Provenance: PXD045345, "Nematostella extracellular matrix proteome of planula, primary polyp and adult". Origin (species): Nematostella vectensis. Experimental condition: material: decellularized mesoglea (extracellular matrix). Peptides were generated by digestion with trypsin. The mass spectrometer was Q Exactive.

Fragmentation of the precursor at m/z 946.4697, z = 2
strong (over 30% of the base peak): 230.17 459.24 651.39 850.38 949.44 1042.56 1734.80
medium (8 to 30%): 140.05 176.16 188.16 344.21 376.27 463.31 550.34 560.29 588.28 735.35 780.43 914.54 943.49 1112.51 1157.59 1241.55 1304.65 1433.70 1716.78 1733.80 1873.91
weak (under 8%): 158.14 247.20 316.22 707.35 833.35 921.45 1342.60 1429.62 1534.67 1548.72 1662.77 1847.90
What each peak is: whole tag at 230.17, a1 at 316.22, b1 at 344.21, y1 at 376.27, b2 at 459.24, y2 at 463.31, y3 at 550.34, a3 at 560.29, b3 at 588.28, y4 at 651.39, a4 at 707.35, b4 at 735.35, y5 at 780.43, b5-NH3 at 833.35, b5 at 850.38, a6 at 921.45, y6 at 943.49, b6 at 949.44, y7 at 1042.56, b7 at 1112.51, y8 at 1157.59, b8 at 1241.55, y9 at 1304.65, b9 at 1342.60, b10 at 1429.62, y10 at 1433.70, y11 at 1548.72
Sequence: (+229.16)-NDEFDVYETSSK(+229.16)
Estimated probability: 99%
Modified residues: a TMT 6/10/11-plex tag on the N-terminus and a TMT 6/10/11-plex tag on K12 | Elemental formula: C77[13C]8H128N16[15N]2O30 | Calculated mass: 1890.9253 Da | Bond coverage: 11 of 11 | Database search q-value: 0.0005 | Protein match: Uncharacterized protein (NEMVEDRAFT_v1g246748, A7SQE6) | Taxon: Nematostella vectensis | Neutral mass: 1890.925 Da